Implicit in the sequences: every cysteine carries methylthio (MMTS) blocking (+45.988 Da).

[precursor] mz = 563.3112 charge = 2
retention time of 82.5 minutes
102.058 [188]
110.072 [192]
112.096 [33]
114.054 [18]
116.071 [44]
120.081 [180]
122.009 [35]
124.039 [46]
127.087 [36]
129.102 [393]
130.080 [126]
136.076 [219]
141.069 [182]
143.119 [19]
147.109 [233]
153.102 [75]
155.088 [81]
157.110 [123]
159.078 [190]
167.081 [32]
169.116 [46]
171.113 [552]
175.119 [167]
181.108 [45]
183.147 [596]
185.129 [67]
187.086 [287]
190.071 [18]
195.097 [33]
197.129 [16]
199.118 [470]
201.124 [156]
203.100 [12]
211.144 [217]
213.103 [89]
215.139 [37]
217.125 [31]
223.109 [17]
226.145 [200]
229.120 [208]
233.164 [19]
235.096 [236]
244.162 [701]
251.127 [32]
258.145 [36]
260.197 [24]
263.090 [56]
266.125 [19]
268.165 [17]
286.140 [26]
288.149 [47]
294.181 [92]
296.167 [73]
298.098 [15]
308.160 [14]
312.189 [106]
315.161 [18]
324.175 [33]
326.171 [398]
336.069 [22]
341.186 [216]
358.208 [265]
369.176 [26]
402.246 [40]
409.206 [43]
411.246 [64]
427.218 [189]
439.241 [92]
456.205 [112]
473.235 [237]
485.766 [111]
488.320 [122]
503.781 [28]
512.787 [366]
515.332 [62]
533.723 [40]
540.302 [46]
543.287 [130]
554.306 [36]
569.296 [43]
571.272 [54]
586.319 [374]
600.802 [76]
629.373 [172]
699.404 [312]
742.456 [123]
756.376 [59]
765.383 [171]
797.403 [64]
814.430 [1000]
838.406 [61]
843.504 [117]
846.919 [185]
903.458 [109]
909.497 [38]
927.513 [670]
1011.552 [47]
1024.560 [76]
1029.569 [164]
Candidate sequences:
- TPLDIIDNPK (medium, 80%)
- TPLDLIDNPK (very low, 20%)
Peak annotations for the leading candidate: y1-H2O = 129.102; a2 = 171.113; int. LD-CO = 201.124; int. PL = 211.144; int. LD = 229.120; y2 = 244.162; b3-H2O = 294.181; b3 = 312.189; int. PLD = 326.171; y3 = 358.208; b4-H2O = 409.206; b4 = 427.218; y4-NH3 = 456.205; y4 = 473.235; y9-H2O^2 = 503.781; y9^2 = 512.787; b5 = 540.302; precursor-H2O^2 = 554.306; y5-NH3 = 569.296; y5 = 586.319; y6 = 699.404; y7-NH3 = 797.403; y7 = 814.430; y8-H2O = 909.497; y8 = 927.513; y9 = 1024.560

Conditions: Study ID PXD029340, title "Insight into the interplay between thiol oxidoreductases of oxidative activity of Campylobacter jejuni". The origin of the sample is Campylobacter jejuni subsp. jejuni 81116. The sample: strain: 81116; genome: CP000814; material: cells; extract: periplasmic proteins (osmotic shock, TCA precipitation); medium: BHI with 5% fetal bovine serum; time: 16-18 h; setting: microaerobic, 37 °C. The peptides come from proteins digested with trypsin. Instrument = Q Exactive.